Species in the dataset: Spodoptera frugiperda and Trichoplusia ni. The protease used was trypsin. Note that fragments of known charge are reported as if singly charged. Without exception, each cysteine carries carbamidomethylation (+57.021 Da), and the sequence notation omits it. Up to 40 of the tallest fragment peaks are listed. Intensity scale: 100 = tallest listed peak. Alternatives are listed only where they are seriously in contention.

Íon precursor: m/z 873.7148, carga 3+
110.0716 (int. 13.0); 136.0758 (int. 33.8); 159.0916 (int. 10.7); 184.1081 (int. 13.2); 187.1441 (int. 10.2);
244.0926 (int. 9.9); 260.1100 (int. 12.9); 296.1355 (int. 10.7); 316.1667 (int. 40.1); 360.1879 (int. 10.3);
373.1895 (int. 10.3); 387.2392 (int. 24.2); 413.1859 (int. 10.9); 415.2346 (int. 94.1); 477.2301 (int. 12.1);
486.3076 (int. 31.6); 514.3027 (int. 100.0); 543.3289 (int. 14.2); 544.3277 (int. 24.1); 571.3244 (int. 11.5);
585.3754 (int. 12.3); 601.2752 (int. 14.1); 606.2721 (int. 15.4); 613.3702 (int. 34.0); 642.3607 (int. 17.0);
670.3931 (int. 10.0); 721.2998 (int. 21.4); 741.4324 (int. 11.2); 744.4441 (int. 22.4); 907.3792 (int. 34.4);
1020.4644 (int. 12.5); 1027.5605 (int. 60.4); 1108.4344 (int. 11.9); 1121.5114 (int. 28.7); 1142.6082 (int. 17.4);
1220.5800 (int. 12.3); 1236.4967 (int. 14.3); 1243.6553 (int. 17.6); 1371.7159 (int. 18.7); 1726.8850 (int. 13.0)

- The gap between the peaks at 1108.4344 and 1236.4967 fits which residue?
  They sit 128.0623 apart, and that matches glutamine (Q) (residue mass 128.0586).

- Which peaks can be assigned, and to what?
  907.3792 → y7
136.0758 → Y immonium
1121.5114 → y9
721.2998 → y6
606.2721 → y5
1236.4967 → b12
601.2752 → b6
110.0716 → H immonium
1020.4644 → y8
1220.5800 → y10
477.2301 → y4
1108.4344 → b11
296.1355 → b3
159.0916 → W immonium

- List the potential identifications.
  SAHSFATGSM(+15.99)DQYVTLWDENTDK, 0.99